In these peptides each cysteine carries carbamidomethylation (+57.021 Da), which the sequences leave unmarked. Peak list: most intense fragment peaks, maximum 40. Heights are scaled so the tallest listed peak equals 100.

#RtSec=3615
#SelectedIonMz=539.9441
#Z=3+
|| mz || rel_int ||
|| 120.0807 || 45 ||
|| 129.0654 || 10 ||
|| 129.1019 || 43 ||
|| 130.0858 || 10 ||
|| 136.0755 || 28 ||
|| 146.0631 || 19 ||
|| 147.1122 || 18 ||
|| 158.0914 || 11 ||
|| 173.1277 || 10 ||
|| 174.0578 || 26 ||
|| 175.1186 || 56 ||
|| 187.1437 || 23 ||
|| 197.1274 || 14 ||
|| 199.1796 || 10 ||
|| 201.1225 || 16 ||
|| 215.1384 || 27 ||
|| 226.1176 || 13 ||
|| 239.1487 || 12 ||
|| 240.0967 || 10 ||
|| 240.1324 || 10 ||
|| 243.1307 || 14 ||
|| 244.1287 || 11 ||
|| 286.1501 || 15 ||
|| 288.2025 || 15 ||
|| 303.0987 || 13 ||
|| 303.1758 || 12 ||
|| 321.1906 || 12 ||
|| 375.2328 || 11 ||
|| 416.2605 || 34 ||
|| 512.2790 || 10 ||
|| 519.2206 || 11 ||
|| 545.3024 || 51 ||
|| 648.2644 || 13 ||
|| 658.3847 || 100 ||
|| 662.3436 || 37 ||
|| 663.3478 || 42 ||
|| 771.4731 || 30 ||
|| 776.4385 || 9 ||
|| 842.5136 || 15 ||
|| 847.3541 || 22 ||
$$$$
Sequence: DKGSMEQAILEIQR [almost certain]
Explained intensity: 44% | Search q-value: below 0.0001 | From protein: Interactor of HORMAD1 protein 1 (Iho1, Q6PDM4) | Organism: Mus musculus
Peak labels: 158.0914 y1-NH3, 175.1186 y1, 226.1176 b2-H2O, 244.1287 b2, 286.1501 y2-NH3, 303.1758 y2, 416.2605 y3, 519.2206 b5, 545.3024 y4, 648.2644 b6, 658.3847 y5, 771.4731 y6, 842.5136 y7, 847.3541 b8

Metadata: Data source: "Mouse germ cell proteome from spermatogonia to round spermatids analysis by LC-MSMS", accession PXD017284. The sample derives from Mus musculus. The digesting enzyme was trypsin. Instrument: Q Exactive HF (fragmentation by HCD).